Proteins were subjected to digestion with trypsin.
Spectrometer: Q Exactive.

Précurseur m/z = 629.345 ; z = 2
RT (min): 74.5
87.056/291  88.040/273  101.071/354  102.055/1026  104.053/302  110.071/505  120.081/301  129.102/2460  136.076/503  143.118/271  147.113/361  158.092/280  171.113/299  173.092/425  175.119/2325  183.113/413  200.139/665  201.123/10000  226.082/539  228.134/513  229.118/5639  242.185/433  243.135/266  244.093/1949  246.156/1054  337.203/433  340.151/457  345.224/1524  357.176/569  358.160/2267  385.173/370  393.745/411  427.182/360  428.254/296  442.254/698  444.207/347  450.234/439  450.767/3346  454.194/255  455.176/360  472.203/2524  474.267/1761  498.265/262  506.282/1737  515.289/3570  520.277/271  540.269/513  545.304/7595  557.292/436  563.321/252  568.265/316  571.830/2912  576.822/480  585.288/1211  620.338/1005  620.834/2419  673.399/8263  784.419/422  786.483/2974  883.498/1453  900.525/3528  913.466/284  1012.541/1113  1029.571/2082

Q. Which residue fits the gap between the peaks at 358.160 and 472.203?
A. The distance between the peaks is 114.043, which fits the residue mass of asparagine (N), 114.043.

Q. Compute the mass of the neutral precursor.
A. 1256.675 Da [(m/z − 1.00728) × 2].

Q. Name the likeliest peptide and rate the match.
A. DLENLKAEVAR
Estimated probability: 99%

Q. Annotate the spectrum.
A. 175.12 is y1 | 246.16 is y2 | 345.22 is y3 | 474.27 is y4 | 545.30 is y5 | 673.40 is y6 | 337.20 is y6²⁺ | 786.48 is y7 | 393.75 is y7²⁺ | 900.53 is y8 | 450.77 is y8²⁺ | 1029.57 is y9 | 515.29 is y9²⁺ | 571.83 is y10²⁺ | 229.12 is b2 | 358.16 is b3 | 472.20 is b4 | 585.29 is b5 | 784.42 is b7 | 913.47 is b8 | 158.09 is y1-NH3 | 883.50 is y8-NH3 | 442.25 is y8-NH3²⁺ | 506.28 is y9-H2O²⁺ | 563.32 is y10-NH3²⁺ | 340.15 is b3-H2O | 454.19 is b4-H2O | 455.18 is b4-NH3 | 568.27 is b5-NH3 | 88.04 is a1 | 201.12 is a2 | 444.21 is a4 | 557.29 is a5 | 620.34 is prec-H2O²⁺ | 620.83 is prec-NH3²⁺ | 143.12 is VA-CO internal | 171.11 is VA internal | 200.14 is KA internal | 226.08 is EN-H2O internal | 228.13 is NL internal | 242.19 is LK internal | 243.14 is LE internal | 244.09 is EN internal | 357.18 is LEN internal | 87.06 is Imm-N | 102.06 is Imm-E

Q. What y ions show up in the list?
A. y1, y2, y3, y4, y5, y6, y7, y8, y9 and y10.

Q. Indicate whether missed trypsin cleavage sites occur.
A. Total missed: 1 (after K6).

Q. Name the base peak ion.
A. m/z 201.123 is identified as a2, representing the first 2 residues (DL), charge 1+, minus CO.